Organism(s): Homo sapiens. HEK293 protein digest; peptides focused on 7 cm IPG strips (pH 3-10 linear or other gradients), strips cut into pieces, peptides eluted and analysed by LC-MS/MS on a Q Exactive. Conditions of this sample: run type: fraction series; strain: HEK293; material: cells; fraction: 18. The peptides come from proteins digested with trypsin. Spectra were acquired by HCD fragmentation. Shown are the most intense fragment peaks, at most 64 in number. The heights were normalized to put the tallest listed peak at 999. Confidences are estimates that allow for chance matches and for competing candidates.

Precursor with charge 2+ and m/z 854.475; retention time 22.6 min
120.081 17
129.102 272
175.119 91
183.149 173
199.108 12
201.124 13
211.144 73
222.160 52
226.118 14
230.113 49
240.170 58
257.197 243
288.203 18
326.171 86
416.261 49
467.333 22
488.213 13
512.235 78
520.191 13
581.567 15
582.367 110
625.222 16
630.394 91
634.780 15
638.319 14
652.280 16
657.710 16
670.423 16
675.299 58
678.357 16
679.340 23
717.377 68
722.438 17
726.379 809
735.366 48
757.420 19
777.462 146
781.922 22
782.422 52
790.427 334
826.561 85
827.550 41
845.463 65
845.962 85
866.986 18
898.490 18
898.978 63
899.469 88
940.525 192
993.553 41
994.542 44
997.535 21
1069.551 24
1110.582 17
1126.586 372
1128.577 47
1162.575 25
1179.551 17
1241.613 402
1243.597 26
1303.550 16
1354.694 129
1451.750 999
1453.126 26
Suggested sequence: KKPLDGEYFTLQIR
Match confidence: 0.99
Competing matches: none close
Formula: C79H126N20O22; Cleavages seen: 11 of 13; Protein match: Cellular tumor antigen p53 (TP53, P04637); Location: 320-333; Protein's organism: Homo sapiens; Observed mass: 1706.935 Da; Order not shown by the fragments: G6-E7, T10-L11
Peaks accounted for:
* 175.119 = y1
* 288.203 = y2
* 416.261 = y3
* 630.394 = y5
* 777.462 = y6
* 940.525 = y7
* 1126.586 = y9
* 1241.613 = y10
* 1354.694 = y11
* 1451.750 = y12
* 726.379 = y12²⁺
* 790.427 = y13²⁺
* 257.197 = b2
* 467.333 = b4
* 717.377 = y12-H2O²⁺
* 240.170 = b2-NH3
* 1162.575 = b10-NH3
* 845.463 = p-H2O²⁺
* 845.962 = p-NH3²⁺
* 183.149 = internal PL-CO
* 211.144 = internal PL
* 326.171 = internal PLD
* 512.235 = internal PLDGE
* 675.299 = internal PLDGEY
* 120.081 = imm. F